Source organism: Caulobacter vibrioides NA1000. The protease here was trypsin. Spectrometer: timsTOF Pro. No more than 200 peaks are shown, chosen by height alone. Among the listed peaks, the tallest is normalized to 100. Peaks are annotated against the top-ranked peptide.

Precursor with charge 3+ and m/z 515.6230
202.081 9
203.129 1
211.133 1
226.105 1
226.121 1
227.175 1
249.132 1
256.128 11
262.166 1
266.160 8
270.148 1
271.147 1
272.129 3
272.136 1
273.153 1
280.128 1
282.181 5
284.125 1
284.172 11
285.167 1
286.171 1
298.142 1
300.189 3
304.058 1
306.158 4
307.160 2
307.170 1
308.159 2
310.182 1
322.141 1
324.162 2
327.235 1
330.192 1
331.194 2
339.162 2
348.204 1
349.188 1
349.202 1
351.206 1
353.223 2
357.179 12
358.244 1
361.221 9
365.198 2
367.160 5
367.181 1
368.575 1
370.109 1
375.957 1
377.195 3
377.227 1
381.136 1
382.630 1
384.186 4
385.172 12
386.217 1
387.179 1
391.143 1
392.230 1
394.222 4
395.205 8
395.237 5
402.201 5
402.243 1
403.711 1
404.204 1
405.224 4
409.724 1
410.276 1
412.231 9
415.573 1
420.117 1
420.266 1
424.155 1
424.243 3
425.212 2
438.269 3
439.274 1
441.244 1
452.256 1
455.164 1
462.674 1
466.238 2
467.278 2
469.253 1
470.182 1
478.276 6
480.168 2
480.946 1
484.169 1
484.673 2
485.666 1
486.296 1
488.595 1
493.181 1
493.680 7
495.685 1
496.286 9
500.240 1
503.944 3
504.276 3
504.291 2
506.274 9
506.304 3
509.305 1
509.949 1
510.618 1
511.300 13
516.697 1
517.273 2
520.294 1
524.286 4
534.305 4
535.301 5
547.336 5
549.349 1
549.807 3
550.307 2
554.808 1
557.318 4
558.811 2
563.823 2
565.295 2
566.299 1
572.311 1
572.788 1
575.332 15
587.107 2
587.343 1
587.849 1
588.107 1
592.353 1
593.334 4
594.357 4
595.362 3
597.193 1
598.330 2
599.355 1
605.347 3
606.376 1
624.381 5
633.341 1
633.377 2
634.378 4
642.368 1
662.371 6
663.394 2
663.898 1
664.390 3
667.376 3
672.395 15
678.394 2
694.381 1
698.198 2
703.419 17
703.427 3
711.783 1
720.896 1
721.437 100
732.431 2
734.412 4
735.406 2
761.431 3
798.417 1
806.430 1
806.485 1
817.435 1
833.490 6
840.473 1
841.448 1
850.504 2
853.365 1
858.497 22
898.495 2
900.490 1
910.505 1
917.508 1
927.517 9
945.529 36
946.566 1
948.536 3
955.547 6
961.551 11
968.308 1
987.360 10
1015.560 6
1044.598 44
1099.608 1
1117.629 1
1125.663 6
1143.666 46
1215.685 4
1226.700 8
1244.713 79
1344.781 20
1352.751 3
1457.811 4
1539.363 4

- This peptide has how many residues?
  14 residues long.

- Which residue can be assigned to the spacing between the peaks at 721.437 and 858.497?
  The peaks are 137.060 apart, matching histidine (H) with residue mass 137.059.

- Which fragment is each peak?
  284.172	y2+ +HK
412.231	y3+ +Q
511.300	y4+ +V
624.381	y5+ +L
721.437	y6+ +P
361.221	y6++
858.497	y7+ +H
945.529	y8+ +S
1044.598	y9+ +V
1143.666	y10+ +V
1244.713	y11+ +T
415.573	y11+++
672.395	y12++ +V
202.081	b2+ +SN
402.201	b4+ +VT
266.160	y2-H2O+
394.222	y3-H2O+
395.205	y3-NH3+
927.517	y8-H2O+
1125.663	y10-H2O+
563.823	y10-NH3++
1226.700	y11-H2O+
663.394	y12-H2O++
720.896	y13-NH3++
284.125	b3-NH3+
384.186	b4-H2O+
385.172	b4-NH3+
403.711	b8-H2O++
404.204	b8-NH3++
558.811	b11-NH3++
273.153	a3+
509.949	precursor-NH3+++
348.204	HPL internal
438.269	PLVQ internal
478.276	LVQH internal
575.332	PLVQH internal
439.274	PLVQ internal isotope
663.898	y12-H2O++ isotope

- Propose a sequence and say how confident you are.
  1. SNVTVVSHPLVQHK (prob. 99%)